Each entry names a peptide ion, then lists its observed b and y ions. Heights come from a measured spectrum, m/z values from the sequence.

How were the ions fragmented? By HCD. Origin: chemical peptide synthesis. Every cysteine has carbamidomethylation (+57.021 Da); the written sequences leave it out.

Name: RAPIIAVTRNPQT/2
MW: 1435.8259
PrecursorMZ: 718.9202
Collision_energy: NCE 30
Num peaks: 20
228.146 28 b_2
345.177 29 y_3
438.282 8 b_4
459.220 9 y_4
489.814 32 b_9²⁺
546.835 100 b_10²⁺
551.366 10 b_5
595.362 5 b_11²⁺
605.351 6 y_11²⁺
615.321 4 y_5
622.404 13 b_6
659.391 28 b_12²⁺
716.369 5 y_6
721.472 17 b_7
822.520 5 b_8
886.474 13 y_8
978.621 6 b_9
999.558 10 y_9
1209.695 39 y_11
1280.732 28 y_12

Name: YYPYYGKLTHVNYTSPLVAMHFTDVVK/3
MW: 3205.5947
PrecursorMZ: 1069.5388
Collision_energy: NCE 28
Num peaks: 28
147.113 31 y_1
327.134 42 b_2
345.250 18 y_3
423.229 15 y_7²⁺
424.187 34 b_3
561.324 11 y_5
678.871 34 y_12²⁺
708.393 33 y_6
722.387 17 y_13²⁺
845.452 54 y_7
854.442 11 y_15²⁺
976.492 40 y_8
1029.527 24 y_18²⁺
1047.529 90 y_9
1048.514 39 b_8
1080.051 11 y_19²⁺
1080.544 18 b_18²⁺
1136.593 11 y_20²⁺
1146.598 39 y_10
1229.152 37 y_22²⁺
1286.620 13 b_10
1310.683 42 y_23²⁺
1356.734 100 y_12
1392.215 12 y_24²⁺
1443.766 30 y_13
1544.814 25 y_14
1707.877 13 y_15
1821.920 18 y_16

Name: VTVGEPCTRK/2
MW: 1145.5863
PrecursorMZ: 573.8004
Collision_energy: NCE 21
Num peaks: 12
147.113 2 y_1
201.123 16 b_2
357.213 7 b_4
424.208 17 y_7²⁺
473.742 100 y_8²⁺
486.256 27 b_5
500.748 4 b_9²⁺
524.266 44 y_9²⁺
661.345 88 y_5
790.388 11 y_6
847.409 48 y_7
946.477 29 y_8

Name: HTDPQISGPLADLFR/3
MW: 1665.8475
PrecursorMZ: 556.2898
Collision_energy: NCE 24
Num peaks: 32
175.119 3 y_1
226.100 1 b_4²⁺
239.114 2 b_2
290.130 24 b_5²⁺
322.187 4 y_2
346.672 26 b_6²⁺
354.141 12 b_3
390.188 19 b_7²⁺
416.240 77 y_7²⁺
418.698 4 b_8²⁺
435.271 7 y_3
444.751 26 y_8²⁺
451.194 1 b_4
467.225 8 b_9²⁺
488.267 13 y_9²⁺
523.767 3 b_10²⁺
544.809 4 y_10²⁺
550.298 29 y_4
559.285 2 b_11²⁺
579.252 100 b_5
621.336 39 y_5
657.364 3 y_12²⁺
692.336 29 b_6
734.420 12 y_6
779.368 13 b_7
831.472 53 y_7
836.390 30 b_8
888.494 43 y_8
975.526 49 y_9
1046.526 1 b_10
1088.610 5 y_10
1232.591 1 b_12

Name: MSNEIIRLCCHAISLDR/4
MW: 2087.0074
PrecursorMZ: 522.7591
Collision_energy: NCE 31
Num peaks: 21
175.119 19 y_1
219.080 6 b_2
403.230 2 y_3
406.225 7 y_7²⁺
467.568 1 y_11³⁺
486.240 4 y_8²⁺
490.262 28 y_4
505.262 10 y_12³⁺
542.957 12 y_13³⁺
585.971 11 y_14³⁺
603.346 39 y_5
622.797 2 y_10²⁺
623.986 33 y_15³⁺
652.996 100 y_16³⁺
674.383 31 y_6
700.848 6 y_11²⁺
757.390 16 y_12²⁺
811.442 5 y_7
813.932 16 y_13²⁺
878.453 13 y_14²⁺
971.473 1 y_8

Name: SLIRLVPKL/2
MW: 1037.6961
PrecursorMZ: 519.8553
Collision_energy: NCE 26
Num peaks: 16
132.102 3 y_1
201.123 3 b_2
260.197 3 y_2
341.734 5 b_6²⁺
357.250 36 y_3
390.261 7 b_7²⁺
419.797 1 y_7²⁺
454.308 4 b_8²⁺
456.318 1 y_4
470.309 1 b_4
583.393 4 b_5
682.461 100 b_6
725.503 1 y_6
779.514 1 b_7
838.587 3 y_7
907.609 5 b_8

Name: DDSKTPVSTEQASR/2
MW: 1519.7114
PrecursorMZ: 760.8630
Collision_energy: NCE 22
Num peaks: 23
175.119 2 y_1
231.061 2 b_2
262.151 2 y_2
318.093 3 b_3
333.188 1 y_3
446.188 29 b_4
461.247 4 y_4
538.273 5 y_10²⁺
547.236 58 b_5
590.289 2 y_5
602.320 8 y_11²⁺
645.836 100 y_12²⁺
691.337 4 y_6
703.350 24 y_13²⁺
743.357 11 b_7
778.369 14 y_7
830.389 1 b_8
877.437 2 y_8
931.437 1 b_9
974.490 94 y_9
1060.479 2 b_10
1075.538 29 y_10
1259.575 1 b_12

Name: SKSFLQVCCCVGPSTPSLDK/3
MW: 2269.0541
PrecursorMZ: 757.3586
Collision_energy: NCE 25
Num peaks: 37
147.113 2 y_1
216.134 6 b_2
262.140 4 y_2
303.166 2 b_3
375.224 1 y_3
395.727 1 b_7²⁺
422.724 22 y_8²⁺
450.235 2 b_4
451.235 12 y_9²⁺
462.256 1 y_4
475.742 2 b_8²⁺
500.769 2 y_10²⁺
555.757 2 b_9²⁺
559.309 29 y_5
563.319 10 b_5
580.784 2 y_11²⁺
635.773 12 b_10²⁺
660.356 7 y_6
660.800 4 y_12²⁺
685.307 7 b_11²⁺
691.377 11 b_6
713.817 5 b_12²⁺
740.815 12 y_13²⁺
747.388 9 y_7
790.446 15 b_7
844.441 49 y_8
854.379 3 y_15²⁺
856.384 1 b_15²⁺
901.463 100 y_9
950.476 6 b_8
1000.531 15 y_10
1110.507 3 b_9
1160.562 6 y_11
1270.538 5 b_10
1320.592 2 y_12
1369.606 6 b_11
1426.628 5 b_12

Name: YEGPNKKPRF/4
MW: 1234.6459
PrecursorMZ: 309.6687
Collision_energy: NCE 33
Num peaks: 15
166.086 5 y_1
210.124 6 y_3²⁺
293.113 12 b_2
296.180 9 y_7³⁺
315.187 6 y_8³⁺
322.187 17 y_2
338.219 7 y_5²⁺
350.135 9 b_3
395.240 6 y_6²⁺
419.240 100 y_3
443.767 7 y_7²⁺
472.277 6 y_8²⁺
547.335 26 y_4
675.430 7 y_5
789.473 5 y_6

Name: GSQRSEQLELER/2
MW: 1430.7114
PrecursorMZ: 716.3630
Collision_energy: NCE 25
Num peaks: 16
175.119 100 y_1
304.162 5 y_2
417.246 78 y_3
429.220 20 b_4
508.244 5 b_9²⁺
546.288 6 y_4
629.307 7 b_11²⁺
645.295 35 b_6
659.372 9 y_5
687.852 8 y_11²⁺
787.431 49 y_6
886.438 12 b_8
1003.505 36 y_8
1015.480 63 b_9
1128.564 8 b_10
1257.607 69 b_11